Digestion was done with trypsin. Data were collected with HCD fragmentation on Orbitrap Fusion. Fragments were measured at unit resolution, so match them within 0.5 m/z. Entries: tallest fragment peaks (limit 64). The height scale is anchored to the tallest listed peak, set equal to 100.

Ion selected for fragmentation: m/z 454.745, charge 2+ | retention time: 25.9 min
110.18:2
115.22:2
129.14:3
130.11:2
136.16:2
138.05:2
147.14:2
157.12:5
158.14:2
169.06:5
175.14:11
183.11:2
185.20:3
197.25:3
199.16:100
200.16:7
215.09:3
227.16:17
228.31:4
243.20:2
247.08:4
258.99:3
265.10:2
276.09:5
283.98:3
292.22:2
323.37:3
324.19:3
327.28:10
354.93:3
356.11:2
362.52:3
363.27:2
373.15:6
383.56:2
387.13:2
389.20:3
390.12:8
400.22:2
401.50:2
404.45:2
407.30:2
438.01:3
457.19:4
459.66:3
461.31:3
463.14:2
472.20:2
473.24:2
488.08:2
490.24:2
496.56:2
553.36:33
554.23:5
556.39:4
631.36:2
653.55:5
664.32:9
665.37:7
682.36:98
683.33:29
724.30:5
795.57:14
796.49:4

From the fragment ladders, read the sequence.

Precursor m/z = 454.745, charge = 2+, neutral mass = 907.475 Da.

y series | from C-terminus | start H2O + H+ (19.018):
y1 175.14: +156.12 = R
y2 276.09: +100.95 = T
y3 390.12: +114.03 = N
y4 553.36: +163.24 = Y
y5 682.36: +129.00 = E
y6 795.57: +113.21 = L/I
Gap between the last y ion and the whole peptide (MH+): 112.91 = L/I

The peptide in the match is LIEYNTR, at 907.476 Da by calculation. Telling L from I takes more than these masses.

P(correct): 99%
Identified fragments: 136.16 imm(Y), 157.12 y1-18, 175.14 y1, 199.16 a2, 227.16 b2, 276.09 y2, 373.15 y3-17, 390.12 y3, 553.36 y4, 554.23 y4+i, 664.32 y5-18, 682.36 y5, 683.33 y5+i, 795.57 y6, 796.49 y6+i